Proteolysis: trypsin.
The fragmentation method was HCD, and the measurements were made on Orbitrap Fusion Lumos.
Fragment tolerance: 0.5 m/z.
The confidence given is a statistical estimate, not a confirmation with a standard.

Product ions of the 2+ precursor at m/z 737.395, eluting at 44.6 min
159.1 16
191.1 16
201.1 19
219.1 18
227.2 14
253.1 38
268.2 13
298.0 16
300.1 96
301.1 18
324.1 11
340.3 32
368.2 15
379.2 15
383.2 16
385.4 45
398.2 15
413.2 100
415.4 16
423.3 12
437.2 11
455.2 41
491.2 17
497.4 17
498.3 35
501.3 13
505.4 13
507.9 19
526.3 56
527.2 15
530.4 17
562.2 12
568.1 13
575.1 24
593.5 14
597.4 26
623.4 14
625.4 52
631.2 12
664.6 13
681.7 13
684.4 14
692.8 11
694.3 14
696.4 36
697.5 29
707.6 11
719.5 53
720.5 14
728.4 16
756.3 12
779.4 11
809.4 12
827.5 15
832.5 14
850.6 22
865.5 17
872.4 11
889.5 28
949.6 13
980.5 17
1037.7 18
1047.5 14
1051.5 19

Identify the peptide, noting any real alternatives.
LADIIPIEDAVAFS, 99%

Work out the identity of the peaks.
b4 = 413.2, b3 = 300.1, b5 = 526.3, y2 = 253.1, a5 = 498.3, b10 = 1051.5, b9 = 980.5, b8 = 865.5, precursor-H2O²⁺ = 728.4, b5+i = 527.2, b6 = 623.4, y4 = 423.3, y3 = 324.1

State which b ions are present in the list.
b3, b4, b5, b6, b8, b9 and b10.

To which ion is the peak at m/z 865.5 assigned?
m/z 865.5 corresponds to b8, i.e. the first 8 residues (LADIIPIE), charge 1+.

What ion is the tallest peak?
m/z 413.2 = b4; the first 4 residues (LADI), charge 1+.